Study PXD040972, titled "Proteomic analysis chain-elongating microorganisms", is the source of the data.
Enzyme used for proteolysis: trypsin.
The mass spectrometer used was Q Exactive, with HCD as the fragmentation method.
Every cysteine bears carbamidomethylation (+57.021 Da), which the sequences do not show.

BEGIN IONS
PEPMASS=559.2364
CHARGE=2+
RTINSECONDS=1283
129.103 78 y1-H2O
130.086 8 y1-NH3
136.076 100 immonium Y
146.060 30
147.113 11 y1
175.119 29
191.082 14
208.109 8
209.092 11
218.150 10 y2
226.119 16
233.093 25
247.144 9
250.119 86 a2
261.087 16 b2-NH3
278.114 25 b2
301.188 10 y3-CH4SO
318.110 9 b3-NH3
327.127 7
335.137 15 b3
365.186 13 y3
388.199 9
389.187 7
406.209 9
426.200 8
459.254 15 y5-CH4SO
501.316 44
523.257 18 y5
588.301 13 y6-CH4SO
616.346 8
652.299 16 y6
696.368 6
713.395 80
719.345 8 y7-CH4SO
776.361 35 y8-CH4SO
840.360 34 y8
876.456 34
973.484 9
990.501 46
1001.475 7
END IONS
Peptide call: NYGMESAM[+15.9949]AK - 99%
Mods: oxidation on M8
Elemental formula: C45H72N12O17S2
Precursor error: +0.2 ppm
Backbone bonds with an ion: 7 of 9
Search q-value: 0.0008
Measured neutral mass: 1116.458 Da
Stretches of unproven order: N1-Y2, S6-A7